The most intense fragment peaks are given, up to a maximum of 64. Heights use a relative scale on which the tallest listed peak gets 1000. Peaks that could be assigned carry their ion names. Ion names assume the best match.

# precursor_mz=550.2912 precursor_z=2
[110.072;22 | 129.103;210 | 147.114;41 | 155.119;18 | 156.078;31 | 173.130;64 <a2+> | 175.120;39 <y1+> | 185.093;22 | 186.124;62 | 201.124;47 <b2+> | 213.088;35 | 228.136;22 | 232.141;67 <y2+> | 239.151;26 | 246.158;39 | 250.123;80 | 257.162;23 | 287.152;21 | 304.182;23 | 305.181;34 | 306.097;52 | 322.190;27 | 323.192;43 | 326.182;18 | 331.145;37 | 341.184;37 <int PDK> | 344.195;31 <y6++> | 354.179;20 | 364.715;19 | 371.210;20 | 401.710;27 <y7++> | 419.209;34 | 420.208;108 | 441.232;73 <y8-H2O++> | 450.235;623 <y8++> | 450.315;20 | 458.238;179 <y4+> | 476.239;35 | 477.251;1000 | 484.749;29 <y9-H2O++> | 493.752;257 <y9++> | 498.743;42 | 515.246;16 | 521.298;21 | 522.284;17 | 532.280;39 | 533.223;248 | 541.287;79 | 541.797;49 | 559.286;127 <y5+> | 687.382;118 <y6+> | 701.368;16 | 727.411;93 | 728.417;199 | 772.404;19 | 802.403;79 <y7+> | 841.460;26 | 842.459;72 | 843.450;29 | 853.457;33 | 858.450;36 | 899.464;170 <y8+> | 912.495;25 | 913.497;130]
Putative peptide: ISPDKTPEGR
Confidence: probable, 90%
Lower-ranked matches: none found
Error: +0.8 ppm | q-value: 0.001 | Specificity: one end was not made by the enzyme | Residues whose order the peaks leave open: P7-E8

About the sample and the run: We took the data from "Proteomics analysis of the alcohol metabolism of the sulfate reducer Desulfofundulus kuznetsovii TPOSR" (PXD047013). Source species: Desulfofundulus sp. TPOSR. Recorded for this sample: strain: TPOSR (DSM 110707); genome: GCF_011393055.1; material: cells; time: mid-exponential phase. Cleaved with trypsin. Setup: Orbitrap Exploris 480, HCD.